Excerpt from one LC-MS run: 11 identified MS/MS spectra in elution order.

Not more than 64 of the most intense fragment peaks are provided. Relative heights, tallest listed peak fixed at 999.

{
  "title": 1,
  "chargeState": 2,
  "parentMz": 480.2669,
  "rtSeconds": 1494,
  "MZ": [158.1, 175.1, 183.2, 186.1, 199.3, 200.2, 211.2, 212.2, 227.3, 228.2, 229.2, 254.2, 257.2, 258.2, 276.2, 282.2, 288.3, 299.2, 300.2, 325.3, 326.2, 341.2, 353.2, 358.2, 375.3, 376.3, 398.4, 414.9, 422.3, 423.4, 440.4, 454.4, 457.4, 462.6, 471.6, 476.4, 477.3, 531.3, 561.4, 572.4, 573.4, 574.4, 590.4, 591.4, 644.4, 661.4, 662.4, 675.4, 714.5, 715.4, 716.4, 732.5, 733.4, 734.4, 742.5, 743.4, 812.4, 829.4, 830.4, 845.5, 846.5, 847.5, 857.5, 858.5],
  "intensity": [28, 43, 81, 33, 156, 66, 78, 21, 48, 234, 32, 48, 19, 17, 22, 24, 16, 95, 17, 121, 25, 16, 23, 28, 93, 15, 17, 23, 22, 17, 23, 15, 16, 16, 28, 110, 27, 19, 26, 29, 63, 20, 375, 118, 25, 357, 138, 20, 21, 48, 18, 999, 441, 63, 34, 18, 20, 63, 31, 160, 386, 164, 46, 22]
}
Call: LNAANTSLR
How sure: 0.99
Formula: C39H70N14O14; Share of listed intensity explained: 75%; Cleavages seen: 8 of 8; Order not fixed by the main ion series: none
Assignments: 732.5 is y7, 733.4 is y7 isotope, 846.5 is y8, 590.4 is y5, 661.4 is y6, 228.2 is b2, 847.5 is y8 isotope, 662.4 is y6 isotope, 591.4 is y5 isotope, 476.4 is y4, 299.2 is b3, 375.3 is y3, 211.2 is b2-NH3, 829.4 is y8-NH3, 573.4 is y5-NH3, 715.4 is y7-NH3, 175.1 is y1, 830.4 is y8-NH3 isotope, 572.4 is y5-H2O, 158.1 is y1-NH3, 477.3 is y4 isotope, 282.2 is b3-NH3, 353.2 is b4-NH3, 714.5 is y7-H2O, 574.4 is y5-NH3 isotope, 716.4 is y7-NH3 isotope, 288.3 is y2, 376.3 is y3 isotope

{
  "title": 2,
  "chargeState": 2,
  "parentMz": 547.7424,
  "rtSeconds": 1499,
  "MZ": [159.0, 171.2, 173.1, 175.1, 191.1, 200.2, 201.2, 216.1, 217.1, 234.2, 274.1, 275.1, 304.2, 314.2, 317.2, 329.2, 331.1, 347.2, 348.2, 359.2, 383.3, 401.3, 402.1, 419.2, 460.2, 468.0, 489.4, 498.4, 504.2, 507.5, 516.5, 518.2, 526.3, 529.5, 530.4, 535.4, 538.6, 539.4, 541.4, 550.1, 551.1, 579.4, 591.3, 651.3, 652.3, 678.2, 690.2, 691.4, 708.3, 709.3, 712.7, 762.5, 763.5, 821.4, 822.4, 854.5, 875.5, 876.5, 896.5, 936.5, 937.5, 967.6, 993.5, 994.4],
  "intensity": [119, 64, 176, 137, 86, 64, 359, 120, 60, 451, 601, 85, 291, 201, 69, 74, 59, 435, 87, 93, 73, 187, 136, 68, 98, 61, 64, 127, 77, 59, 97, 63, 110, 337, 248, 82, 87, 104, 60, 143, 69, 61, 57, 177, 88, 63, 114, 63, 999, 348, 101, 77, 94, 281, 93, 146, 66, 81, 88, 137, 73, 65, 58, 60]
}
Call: TGDIGTMDER
How sure: 0.99
Formula: C42H71N13O19S; Share of listed intensity explained: 42%; Cleavages seen: 8 of 9; Order not fixed by the main ion series: T6-M7
Assignments: 708.3 is y6, 274.1 is b3, 709.3 is y6 isotope, 304.2 is y2, 821.4 is y7, 401.3 is y3-H2O, 651.3 is y5, 936.5 is y8, 175.1 is y1, 159.0 is b2, 359.2 is a4, 822.4 is y7 isotope, 652.3 is y5 isotope, 538.6 is precursor-H2O 2+, 937.5 is y8 isotope, 317.2 is y5-H2O 2+, 419.2 is y3, 993.5 is y9

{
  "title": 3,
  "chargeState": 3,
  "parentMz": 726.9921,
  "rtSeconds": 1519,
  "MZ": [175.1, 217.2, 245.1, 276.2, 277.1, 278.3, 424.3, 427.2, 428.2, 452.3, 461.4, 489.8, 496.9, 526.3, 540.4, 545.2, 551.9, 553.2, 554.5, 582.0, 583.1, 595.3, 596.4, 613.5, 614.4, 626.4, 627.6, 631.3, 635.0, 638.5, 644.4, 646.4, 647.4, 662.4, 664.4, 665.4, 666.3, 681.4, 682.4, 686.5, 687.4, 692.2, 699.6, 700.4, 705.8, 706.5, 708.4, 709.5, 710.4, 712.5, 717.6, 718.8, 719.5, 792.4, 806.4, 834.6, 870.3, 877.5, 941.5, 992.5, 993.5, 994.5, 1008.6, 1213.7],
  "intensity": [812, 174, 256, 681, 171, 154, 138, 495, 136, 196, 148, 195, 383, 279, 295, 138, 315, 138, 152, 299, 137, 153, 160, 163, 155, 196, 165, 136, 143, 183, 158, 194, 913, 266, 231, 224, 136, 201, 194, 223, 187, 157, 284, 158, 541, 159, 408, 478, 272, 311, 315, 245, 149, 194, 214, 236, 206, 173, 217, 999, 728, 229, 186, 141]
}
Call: YRETNKEGEMAGGPM(ox)YAMK
How sure: 0.85
Other contenders: YRETNKEGEMAGGPMYAM(ox)K [0.10]
Formula: C91H143N25O31S3; Share of listed intensity explained: 17%; Cleavages seen: 10 of 18; Order not fixed by the main ion series: Y1-N5, P14-M15, A17-K19
Assignments for the leading candidate: 175.1 is y3 2+, 712.5 is b13 2+, 834.6 is b15 2+, 664.4 is b5, 941.5 is y9, 870.3 is y8, 489.8 is b8 2+, 646.4 is b5-H2O or b11-H2O 2+, 792.4 is b6, 554.5 is b9 2+, 461.4 is b7 2+

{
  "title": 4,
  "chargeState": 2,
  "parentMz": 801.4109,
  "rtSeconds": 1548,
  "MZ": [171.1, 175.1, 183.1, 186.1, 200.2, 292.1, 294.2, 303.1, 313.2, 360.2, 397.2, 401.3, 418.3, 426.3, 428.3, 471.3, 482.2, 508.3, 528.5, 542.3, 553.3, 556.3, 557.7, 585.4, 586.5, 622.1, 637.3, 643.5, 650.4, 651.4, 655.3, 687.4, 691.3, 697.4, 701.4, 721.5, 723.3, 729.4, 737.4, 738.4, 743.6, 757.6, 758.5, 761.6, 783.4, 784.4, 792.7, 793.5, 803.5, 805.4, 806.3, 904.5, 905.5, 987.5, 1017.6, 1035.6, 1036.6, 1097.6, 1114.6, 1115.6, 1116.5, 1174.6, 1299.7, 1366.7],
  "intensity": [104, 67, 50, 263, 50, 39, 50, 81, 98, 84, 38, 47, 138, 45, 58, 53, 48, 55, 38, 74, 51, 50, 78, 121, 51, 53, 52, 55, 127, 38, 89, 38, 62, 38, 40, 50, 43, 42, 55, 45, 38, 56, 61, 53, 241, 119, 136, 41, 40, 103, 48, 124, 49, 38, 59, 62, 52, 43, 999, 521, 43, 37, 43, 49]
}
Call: KAIDNTDDNLNAVAK
How sure: 0.90
Formula: C66H112N20O26; Share of listed intensity explained: 12%; Cleavages seen: 7 of 14; Order not fixed by the main ion series: A2-I3, T6-D7, L10-K15
Assignments: 792.7 is precursor-H2O 2+, 313.2 is b3, 542.3 is b5, 758.5 is b7, 428.3 is b4, 737.4 is y14 2+, 183.1 is b2-NH3, 1366.7 is b13-H2O, 729.4 is y7, 987.5 is b9, 1174.6 is y11

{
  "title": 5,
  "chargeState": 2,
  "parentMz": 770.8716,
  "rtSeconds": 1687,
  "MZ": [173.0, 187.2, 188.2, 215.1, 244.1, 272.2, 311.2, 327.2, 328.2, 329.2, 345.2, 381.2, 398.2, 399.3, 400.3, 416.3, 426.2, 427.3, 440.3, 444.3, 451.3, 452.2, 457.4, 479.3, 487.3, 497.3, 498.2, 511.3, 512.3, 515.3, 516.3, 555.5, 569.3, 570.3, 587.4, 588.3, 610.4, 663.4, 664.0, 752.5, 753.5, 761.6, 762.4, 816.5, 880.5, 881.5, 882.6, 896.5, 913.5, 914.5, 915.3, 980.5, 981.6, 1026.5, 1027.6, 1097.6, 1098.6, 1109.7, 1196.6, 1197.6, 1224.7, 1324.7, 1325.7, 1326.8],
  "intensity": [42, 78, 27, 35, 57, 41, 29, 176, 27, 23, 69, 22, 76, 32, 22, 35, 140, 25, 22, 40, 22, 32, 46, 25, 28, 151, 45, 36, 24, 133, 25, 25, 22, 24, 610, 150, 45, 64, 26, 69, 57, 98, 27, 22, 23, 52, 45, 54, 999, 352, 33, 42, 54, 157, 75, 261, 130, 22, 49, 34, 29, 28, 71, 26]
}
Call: DGATVAIPNDPSNGGR
How sure: 0.99
Formula: C62H101N21O25; Share of listed intensity explained: 77%; Cleavages seen: 8 of 15; Order not fixed by the main ion series: D1-G2, N9-D10, P11-R16
Assignments: 913.5 is y9, 587.4 is y6, 914.5 is y9 isotope, 1097.6 is y11, 327.2 is b4-H2O, 1026.5 is y10, 497.3 is b6-H2O, 588.3 is y6 isotope, 426.2 is b5-H2O, 515.3 is b6, 1098.6 is y11 isotope, 761.6 is precursor-H2O 2+, 1027.6 is y10 isotope, 345.2 is b4, 244.1 is b3, 896.5 is y9-NH3, 1196.6 is y12, 457.4 is y9 2+, 610.4 is b7-H2O, 173.0 is b2, 272.2 is y3-NH3, 444.3 is b5, 416.3 is a5, 215.1 is y2-NH3, 1197.6 is y12 isotope, 487.3 is a6, 427.3 is b5-H2O isotope, 516.3 is b6 isotope, 570.3 is y6-NH3, 816.5 is y8, 569.3 is y6-H2O

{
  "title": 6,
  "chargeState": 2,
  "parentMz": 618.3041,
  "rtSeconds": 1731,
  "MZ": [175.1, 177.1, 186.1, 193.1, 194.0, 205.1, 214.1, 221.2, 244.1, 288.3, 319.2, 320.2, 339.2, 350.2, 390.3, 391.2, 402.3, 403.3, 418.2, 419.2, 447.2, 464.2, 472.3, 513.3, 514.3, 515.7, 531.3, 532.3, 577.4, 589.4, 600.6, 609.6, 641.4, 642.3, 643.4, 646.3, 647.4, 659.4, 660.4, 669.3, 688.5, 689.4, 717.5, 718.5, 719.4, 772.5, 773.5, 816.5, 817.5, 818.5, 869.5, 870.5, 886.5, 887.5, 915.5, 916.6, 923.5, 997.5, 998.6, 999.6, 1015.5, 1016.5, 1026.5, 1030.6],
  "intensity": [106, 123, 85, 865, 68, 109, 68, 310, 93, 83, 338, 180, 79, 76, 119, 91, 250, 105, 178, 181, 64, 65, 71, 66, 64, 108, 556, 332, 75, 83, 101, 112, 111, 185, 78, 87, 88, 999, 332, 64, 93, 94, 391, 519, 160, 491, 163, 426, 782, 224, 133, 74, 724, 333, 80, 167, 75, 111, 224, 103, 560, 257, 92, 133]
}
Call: GYENLQENLR
How sure: 0.99
Formula: C52H82N16O19; Share of listed intensity explained: 55%; Cleavages seen: 8 of 9; Order not fixed by the main ion series: G1-Y2
Assignments: 659.4 is y5, 193.1 is a2, 886.5 is y7, 1015.5 is y8, 531.3 is y4, 772.5 is y6, 887.5 is y7 isotope, 660.4 is y5 isotope, 221.2 is b2, 1016.5 is y8 isotope, 402.3 is y3, 998.6 is y8-NH3, 642.3 is y5-NH3, 773.5 is y6 isotope, 869.5 is y7-NH3, 609.6 is precursor-H2O 2+, 641.4 is y5-H2O, 997.5 is y8-H2O, 175.1 is y1, 999.6 is y8-NH3 isotope, 288.3 is y2, 643.4 is y5-NH3 isotope, 350.2 is b3, 577.4 is b5, 870.5 is y7-NH3 isotope, 513.3 is y4-H2O, 464.2 is b4, 447.2 is b4-NH3

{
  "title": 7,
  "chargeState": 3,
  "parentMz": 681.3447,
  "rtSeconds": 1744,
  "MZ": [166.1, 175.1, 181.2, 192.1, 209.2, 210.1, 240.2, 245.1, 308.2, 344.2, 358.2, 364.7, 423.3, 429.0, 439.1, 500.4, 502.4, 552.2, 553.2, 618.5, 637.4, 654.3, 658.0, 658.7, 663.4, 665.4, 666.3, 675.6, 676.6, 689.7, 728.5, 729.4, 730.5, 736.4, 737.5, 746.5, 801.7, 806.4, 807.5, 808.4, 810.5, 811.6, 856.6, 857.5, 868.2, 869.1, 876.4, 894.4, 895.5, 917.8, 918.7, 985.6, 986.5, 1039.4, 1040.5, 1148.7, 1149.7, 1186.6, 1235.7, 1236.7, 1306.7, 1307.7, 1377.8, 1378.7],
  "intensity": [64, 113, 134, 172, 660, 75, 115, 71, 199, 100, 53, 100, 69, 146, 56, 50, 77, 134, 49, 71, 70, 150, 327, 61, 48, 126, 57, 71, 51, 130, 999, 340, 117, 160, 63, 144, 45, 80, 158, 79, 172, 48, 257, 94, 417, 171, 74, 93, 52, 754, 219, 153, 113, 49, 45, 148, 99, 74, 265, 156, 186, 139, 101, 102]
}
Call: AHVDELAASYEKPEEVVR
How sure: 0.99
Formula: C89H140N24O31; Share of listed intensity explained: 80%; Cleavages seen: 13 of 17; Order not fixed by the main ion series: A1-H2, P13-E14, E15-V17
Assignments: 728.5 is y6, 917.8 is y16 2+, 209.2 is b2, 868.2 is y15 2+, 729.4 is y6 isotope, 658.0 is b12 2+, 1235.7 is y10, 856.6 is y7, 308.2 is b3, 1306.7 is y11, 810.5 is y14 2+, 736.4 is b7, 807.5 is b8, 1236.7 is y10 isotope, 985.6 is y8, 654.3 is y11 2+, 1148.7 is y9, 429.0 is y7 2+, 1307.7 is y11 isotope, 552.2 is b5, 181.2 is a2, 689.7 is y12 2+, 665.4 is b6, 986.5 is y8 isotope, 175.1 is y1, 1378.7 is y12 isotope, 1377.8 is y12, 364.7 is y6 2+, 1149.7 is y9 isotope, 857.5 is y7 isotope, 894.4 is b9, 808.4 is b8 isotope, 502.4 is y4, 1186.6 is b11, 618.5 is y10 2+, 675.6 is precursor-H2O 3+, 637.4 is a6, 423.3 is b4, 737.5 is b7 isotope, 666.3 is b6 isotope, 895.5 is b9 isotope, 553.2 is b5 isotope

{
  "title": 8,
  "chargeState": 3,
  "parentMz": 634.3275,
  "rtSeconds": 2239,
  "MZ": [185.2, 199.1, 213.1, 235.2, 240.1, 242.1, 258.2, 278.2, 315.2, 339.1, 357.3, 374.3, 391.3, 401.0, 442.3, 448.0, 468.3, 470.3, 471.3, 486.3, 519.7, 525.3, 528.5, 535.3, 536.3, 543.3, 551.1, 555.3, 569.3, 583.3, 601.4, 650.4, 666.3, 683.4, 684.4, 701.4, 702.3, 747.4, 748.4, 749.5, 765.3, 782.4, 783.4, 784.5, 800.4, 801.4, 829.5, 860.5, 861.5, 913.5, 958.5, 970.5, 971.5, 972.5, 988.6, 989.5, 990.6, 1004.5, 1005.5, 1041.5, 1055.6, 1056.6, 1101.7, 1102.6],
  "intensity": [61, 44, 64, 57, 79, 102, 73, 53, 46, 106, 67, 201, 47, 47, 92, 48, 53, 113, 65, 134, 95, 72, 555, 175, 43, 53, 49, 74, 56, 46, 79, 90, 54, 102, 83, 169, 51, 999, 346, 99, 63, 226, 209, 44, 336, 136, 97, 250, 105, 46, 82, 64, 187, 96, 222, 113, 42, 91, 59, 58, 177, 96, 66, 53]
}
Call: EQVETNVLQLPDSGLMK
How sure: 0.99
Formula: C81H137N21O29S; Share of listed intensity explained: 60%; Cleavages seen: 12 of 16; Order not fixed by the main ion series: E1-Q2, T5-N6, S13-G14, M16-K17
Assignments: 747.4 is y7, 748.4 is y7 isotope, 800.4 is b7, 860.5 is y8, 782.4 is b7-H2O, 988.6 is y9, 374.3 is y3-NH3 or y7 2+, 971.5 is y9-NH3, 535.3 is y5, 701.4 is b6, 801.4 is b7 isotope, 486.3 is b4, 989.5 is y9 isotope, 339.1 is b3-H2O, 861.5 is y8 isotope, 683.4 is b6-H2O, 972.5 is y9-NH3 isotope, 650.4 is y6, 240.1 is b2-H2O, 258.2 is b2, 357.3 is b3, 1101.7 is y10, 1041.5 is b9, 468.3 is b4-H2O, 1102.6 is y10 isotope, 278.2 is y2, 702.3 is b6 isotope, 391.3 is y3, 913.5 is b8, 536.3 is y5 isotope

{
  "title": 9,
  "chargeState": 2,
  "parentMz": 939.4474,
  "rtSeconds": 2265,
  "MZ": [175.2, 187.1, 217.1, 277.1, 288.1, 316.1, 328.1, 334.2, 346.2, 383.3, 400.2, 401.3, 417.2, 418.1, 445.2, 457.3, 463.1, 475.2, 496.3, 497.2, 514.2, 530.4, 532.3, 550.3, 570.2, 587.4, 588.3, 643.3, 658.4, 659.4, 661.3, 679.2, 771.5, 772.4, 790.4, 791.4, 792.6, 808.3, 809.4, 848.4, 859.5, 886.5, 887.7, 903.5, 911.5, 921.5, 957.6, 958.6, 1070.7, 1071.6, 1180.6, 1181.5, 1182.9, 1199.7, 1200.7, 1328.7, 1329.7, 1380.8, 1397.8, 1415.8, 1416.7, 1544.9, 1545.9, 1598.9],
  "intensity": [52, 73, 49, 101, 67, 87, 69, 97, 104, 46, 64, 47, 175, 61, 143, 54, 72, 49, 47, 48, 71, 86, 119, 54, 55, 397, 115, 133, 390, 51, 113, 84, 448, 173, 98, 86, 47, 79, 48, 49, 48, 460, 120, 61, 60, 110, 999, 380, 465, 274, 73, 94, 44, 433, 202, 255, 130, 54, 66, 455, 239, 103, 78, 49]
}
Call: EGFESEEIADLAGLNQR
How sure: 0.99
Formula: C79H124N22O31; Share of listed intensity explained: 84%; Cleavages seen: 14 of 16; Order not fixed by the main ion series: E1-G2, N15-Q16
Assignments: 957.6 is y9, 1070.7 is y10, 886.5 is y8, 1415.8 is y13, 771.5 is y7, 1199.7 is y11, 587.4 is y5, 658.4 is y6, 958.6 is y9 isotope, 1071.6 is y10 isotope, 1328.7 is y12, 1416.7 is y13 isotope, 1200.7 is y11 isotope, 417.2 is y3, 772.4 is y7 isotope, 445.2 is b4-H2O, 1329.7 is y12 isotope, 887.7 is y8 isotope, 532.3 is b5-H2O, 588.3 is y5 isotope, 661.3 is b6-H2O, 921.5 is b8, 1544.9 is y14, 790.4 is b7-H2O, 334.2 is b3, 316.1 is b3-H2O, 530.4 is y4, 679.2 is b6, 808.3 is b7, 1545.9 is y14 isotope, 187.1 is b2, 463.1 is b4, 1397.8 is y13-H2O, 400.2 is y3-NH3, 903.5 is b8-H2O, 418.1 is y3 isotope, 550.3 is b5, 175.2 is y1, 659.4 is y6 isotope, 809.4 is b7 isotope

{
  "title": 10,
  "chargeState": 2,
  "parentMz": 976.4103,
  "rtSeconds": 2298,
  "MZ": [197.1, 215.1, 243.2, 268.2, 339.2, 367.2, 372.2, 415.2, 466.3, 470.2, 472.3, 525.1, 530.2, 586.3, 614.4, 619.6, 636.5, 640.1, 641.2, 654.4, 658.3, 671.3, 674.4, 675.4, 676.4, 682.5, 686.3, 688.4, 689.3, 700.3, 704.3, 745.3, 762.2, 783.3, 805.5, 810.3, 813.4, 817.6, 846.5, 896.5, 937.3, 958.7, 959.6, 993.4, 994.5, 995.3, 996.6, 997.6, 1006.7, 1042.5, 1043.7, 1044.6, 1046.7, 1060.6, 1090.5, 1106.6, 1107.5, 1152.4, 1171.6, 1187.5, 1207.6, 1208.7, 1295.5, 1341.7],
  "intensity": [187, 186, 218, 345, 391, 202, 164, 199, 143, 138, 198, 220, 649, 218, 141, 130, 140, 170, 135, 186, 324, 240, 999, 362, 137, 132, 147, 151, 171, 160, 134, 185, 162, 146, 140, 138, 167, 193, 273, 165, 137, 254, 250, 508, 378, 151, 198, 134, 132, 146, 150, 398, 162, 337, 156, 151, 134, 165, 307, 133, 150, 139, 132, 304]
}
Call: (pyro)-QGDMDQSTIFGDPAEMAR
How sure: 0.90
Formula: C80H122N22O31S2; Share of listed intensity explained: 32%; Cleavages seen: 7 of 17; Order not fixed by the main ion series: Q1-M4, F10-D12, P13-R18
Assignments: 674.4 is y6, 530.2 is b5, 993.4 is y9, 994.5 is y9 isotope, 675.4 is y6 isotope, 658.3 is b6, 846.5 is y8 or b8, 415.2 is b4, 745.3 is b7, 1106.6 is y10, 1207.6 is y11, 1208.7 is y11 isotope, 1107.5 is y10 isotope

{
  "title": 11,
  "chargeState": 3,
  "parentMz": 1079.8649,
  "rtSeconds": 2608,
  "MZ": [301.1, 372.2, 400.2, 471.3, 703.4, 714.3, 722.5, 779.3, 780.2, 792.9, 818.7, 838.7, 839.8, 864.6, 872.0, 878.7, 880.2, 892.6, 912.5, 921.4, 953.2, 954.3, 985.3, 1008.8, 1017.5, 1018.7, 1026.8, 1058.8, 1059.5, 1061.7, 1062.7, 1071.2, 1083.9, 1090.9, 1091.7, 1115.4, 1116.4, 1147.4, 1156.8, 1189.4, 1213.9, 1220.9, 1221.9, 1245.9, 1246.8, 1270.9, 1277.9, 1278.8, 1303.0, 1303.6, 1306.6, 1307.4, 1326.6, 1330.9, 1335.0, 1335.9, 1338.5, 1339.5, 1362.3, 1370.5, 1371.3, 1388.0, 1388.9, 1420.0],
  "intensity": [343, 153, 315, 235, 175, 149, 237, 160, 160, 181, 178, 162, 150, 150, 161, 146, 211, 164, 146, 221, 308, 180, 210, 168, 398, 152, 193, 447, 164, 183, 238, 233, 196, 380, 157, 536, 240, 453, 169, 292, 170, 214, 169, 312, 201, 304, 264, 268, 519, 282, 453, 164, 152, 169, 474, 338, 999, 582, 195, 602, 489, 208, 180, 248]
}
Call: VDGGAVANNFLM(ox)QFQADILGTQVERPQM(ox)R
How sure: 0.99
Formula: C138H221N41O45S2; Share of listed intensity explained: 29%; Cleavages seen: 13 of 28; Order not fixed by the main ion series: V1-A5, F14-D17, L19-T21, Q22-E24, R25-R29
Assignments: 1370.5 is y23 2+, 1335.0 is y22 2+, 1147.4 is y19 2+, 1017.5 is y17 2+, 1090.9 is y18 2+, 400.2 is b5, 953.2 is y16 2+, 1277.9 is y21 2+, 1420.0 is y24 2+, 722.5 is y12 2+, 471.3 is a6, 1220.9 is y20 2+, 703.4 is y5, 1330.9 is y11, 1008.8 is y27 3+ or y17-NH3 2+, 1059.5 is y8, 372.2 is a5

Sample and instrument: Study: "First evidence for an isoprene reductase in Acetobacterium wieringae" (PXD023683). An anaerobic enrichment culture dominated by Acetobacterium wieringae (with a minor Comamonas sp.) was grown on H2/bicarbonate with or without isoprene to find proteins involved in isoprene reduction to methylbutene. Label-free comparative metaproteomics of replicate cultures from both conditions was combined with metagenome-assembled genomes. Recorded for this sample: organism: enrichment culture (Acetobacterium wieringae and Comamonas sp.); material: cells; medium: H2/bicarbonate minimal medium; treatment: no isoprene; time: 10 days. The protease here was trypsin. The mass spectrometer used was Orbitrap Fusion Lumos, with HCD as the fragmentation method. Fragment m/z values are accurate only to about 0.5.